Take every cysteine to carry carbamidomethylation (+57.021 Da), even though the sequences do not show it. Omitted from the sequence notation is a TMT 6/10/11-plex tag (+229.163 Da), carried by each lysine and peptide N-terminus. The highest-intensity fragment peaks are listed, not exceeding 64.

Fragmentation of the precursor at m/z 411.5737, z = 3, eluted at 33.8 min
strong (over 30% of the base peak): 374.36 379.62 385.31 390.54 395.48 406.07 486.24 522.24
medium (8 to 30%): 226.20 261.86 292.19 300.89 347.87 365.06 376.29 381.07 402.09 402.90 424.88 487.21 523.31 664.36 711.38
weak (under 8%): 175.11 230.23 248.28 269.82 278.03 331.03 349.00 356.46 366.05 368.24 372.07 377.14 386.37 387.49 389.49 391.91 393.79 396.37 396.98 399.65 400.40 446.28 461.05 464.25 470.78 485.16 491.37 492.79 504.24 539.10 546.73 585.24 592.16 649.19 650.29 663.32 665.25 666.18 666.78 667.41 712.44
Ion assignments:
175.11	y1+ +R
385.31	y3+ +PL
522.24	y4+ +H
261.86	y4++
650.29	y5+ +Q
374.36	y6++ +P
486.24	b3+ +AAN
292.19	b4++ +P
711.38	b5+ +Q
424.88	b6++ +H
368.24	y3-NH3+
386.37	y3+ iso1
487.21	b3+ iso1
523.31	y4+ iso1
712.44	b5+ iso1
Best hit: AANPQHPLR
Posterior probability: 0.99
Modifications: only the fixed ones | Mass error: +0.3 ppm | Intensity explained: 36% | Backbone bonds with an ion: 5 of 8 | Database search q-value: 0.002 | Protein: Auxin transport protein BIG (PAPYR_8637, A0ABQ8UET3) | Organism: Paratrimastix pyriformis | Neutral mass: 1231.699 Da

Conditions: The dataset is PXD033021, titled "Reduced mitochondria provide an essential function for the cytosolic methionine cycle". Material from Paratrimastix pyriformis was analysed. Sample details: material: cells; tmt channels: differential centrifugation subcellular fractions (LOPIT). Proteins were digested with trypsin. Recorded with CID fragmentation (instrument: Orbitrap Fusion). The fragment scans are low resolution (about ±0.5 m/z).